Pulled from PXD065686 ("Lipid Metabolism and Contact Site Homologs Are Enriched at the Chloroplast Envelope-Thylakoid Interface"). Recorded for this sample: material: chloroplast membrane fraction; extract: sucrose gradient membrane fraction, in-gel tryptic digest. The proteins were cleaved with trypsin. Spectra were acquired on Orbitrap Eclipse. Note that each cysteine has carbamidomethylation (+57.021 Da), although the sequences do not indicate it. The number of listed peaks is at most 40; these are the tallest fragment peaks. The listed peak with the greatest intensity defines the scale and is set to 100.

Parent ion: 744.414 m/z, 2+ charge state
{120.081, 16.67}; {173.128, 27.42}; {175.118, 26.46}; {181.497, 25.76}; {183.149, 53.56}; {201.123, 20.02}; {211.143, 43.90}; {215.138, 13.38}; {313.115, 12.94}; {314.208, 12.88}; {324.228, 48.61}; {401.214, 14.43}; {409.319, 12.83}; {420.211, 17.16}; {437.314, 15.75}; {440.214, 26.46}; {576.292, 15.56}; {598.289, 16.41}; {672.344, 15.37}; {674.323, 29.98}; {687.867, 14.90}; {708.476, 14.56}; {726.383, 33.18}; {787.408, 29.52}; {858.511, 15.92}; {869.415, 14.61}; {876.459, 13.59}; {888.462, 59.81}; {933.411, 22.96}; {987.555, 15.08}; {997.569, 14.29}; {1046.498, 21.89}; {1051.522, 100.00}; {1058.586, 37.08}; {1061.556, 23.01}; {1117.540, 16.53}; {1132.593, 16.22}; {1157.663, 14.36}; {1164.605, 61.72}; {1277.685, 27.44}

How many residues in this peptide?
12 residues long.

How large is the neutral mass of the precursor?
Result 1486.813 Da; calc: (m/z − 1.00728) × 2.

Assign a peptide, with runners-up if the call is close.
{"LPLLYTLSWPER": "99%"}

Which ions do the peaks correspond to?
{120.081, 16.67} ?; {173.128, 27.42} internal LS-CO; {175.118, 26.46} y1+; {181.497, 25.76} ?; {183.149, 53.56} a2+; {201.123, 20.02} internal LS; {211.143, 43.90} b2+; {215.138, 13.38} internal TL; {313.115, 12.94} ?; {314.208, 12.88} ?; {324.228, 48.61} b3+; {401.214, 14.43} y3+; {409.319, 12.83} a4+; {420.211, 17.16} ?; {437.314, 15.75} b4+; {440.214, 26.46} ?; {576.292, 15.56} ?; {598.289, 16.41} ?; {672.344, 15.37} ?; {674.323, 29.98} y5+; {687.867, 14.90} y11++; {708.476, 14.56} ?; {726.383, 33.18} ?; {787.408, 29.52} y6+; {858.511, 15.92} ?; {869.415, 14.61} ?; {876.459, 13.59} ?; {888.462, 59.81} y7+; {933.411, 22.96} ?; {987.555, 15.08} ?; {997.569, 14.29} ?; {1046.498, 21.89} ?; {1051.522, 100.00} y8+; {1058.586, 37.08} ?; {1061.556, 23.01} ?; {1117.540, 16.53} ?; {1132.593, 16.22} ?; {1157.663, 14.36} ?; {1164.605, 61.72} y9+; {1277.685, 27.44} y10+

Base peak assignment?
The annotation at m/z 1051.522 is y8+, which stands for the last 8 residues (YTLSWPER), charge 1+.

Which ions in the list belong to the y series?
y1, y3, y5, y6, y7, y8, y9, y10 and y11.